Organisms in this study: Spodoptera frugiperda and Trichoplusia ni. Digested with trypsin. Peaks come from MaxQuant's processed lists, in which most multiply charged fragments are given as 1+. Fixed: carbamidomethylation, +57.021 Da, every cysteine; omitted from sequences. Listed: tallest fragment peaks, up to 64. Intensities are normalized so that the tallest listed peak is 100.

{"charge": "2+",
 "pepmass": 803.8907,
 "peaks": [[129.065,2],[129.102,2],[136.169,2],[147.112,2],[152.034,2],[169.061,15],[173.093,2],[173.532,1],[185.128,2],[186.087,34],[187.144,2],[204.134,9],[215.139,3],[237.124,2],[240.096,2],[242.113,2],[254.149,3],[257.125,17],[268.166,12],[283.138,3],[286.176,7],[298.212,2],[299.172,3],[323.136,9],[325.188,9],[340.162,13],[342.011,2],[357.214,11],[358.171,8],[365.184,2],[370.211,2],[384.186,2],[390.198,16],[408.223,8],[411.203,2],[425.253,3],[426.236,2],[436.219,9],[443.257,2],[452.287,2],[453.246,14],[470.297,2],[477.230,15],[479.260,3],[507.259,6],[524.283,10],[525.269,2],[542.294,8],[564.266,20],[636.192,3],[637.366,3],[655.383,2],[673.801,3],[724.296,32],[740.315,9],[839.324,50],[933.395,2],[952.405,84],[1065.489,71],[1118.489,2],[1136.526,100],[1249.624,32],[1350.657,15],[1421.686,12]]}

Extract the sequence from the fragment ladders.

Charge 2+ and m/z 803.8907 put the neutral mass of the precursor at 1605.767 Da.

Stepping through the y ions from the C-terminus, beginning from water plus a proton (19.018):
y1 147.112: +128.094 = K
y2 204.134: +57.022 = G
y? 390.198: +186.064 = a gap, perhaps W, or A + D, or E + G
y? 477.230: +87.032 = S
y? 564.266: +87.036 = S
y? 724.296: +160.030 = C(+57.02)
y? 839.324: +115.028 = D
y? 952.405: +113.081 = L/I
y? 1065.489: +113.084 = L/I
y? 1136.526: +71.037 = A
y? 1249.624: +113.098 = L/I
y? 1350.657: +101.033 = T
y? 1421.686: +71.029 = A
Final y -> MH+: 185.09 = a gap, perhaps A + N, or G + Q

The b series is read from the N-terminus and starts from a proton (1.007):
b2 186.087: +185.080 = a gap, perhaps A + N, or G + Q
b3 257.125: +71.038 = A
b4 358.171: +101.046 = T
b6 542.294: +184.123 = a gap, perhaps A + L/I
b7 655.383: +113.089 = L/I

What the steps support is [gap 185.080]ATLALLDCSS[gap 186.064]GK; they leave the rest open. Any L could be I.

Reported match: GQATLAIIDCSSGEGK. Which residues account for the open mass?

- GQ: calculated 185.080, observed 185.080
- GE: calculated 186.064, observed 186.064
The whole peptide comes to 1605.767 Da, against 1605.767 measured.

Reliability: 99%
Fragment annotation: 147.112 -> y1, 204.134 -> y2, 390.198 -> y4, 477.230 -> y5, 564.266 -> y6, 724.296 -> y7, 839.324 -> y8, 952.405 -> y9, 1065.489 -> y10, 1136.526 -> y11, 1249.624 -> y12, 1350.657 -> y13, 1421.686 -> y14, 186.087 -> b2, 257.125 -> b3, 358.171 -> b4, 542.294 -> b6, 655.383 -> b7, 129.102 -> y1-H2O, 169.061 -> b2-NH3, 240.096 -> b3-NH3, 340.162 -> b4-H2O, 453.246 -> b5-H2O, 524.283 -> b6-H2O, 525.269 -> b6-NH3, 637.366 -> b7-H2O, 173.093 -> internal AT, 185.128 -> internal LA, 187.144 -> internal TL-CO, 215.139 -> internal TL, 268.166 -> internal ATL-H2O, 286.176 -> internal ATL, 298.212 -> internal LAI, 357.214 -> internal ATLA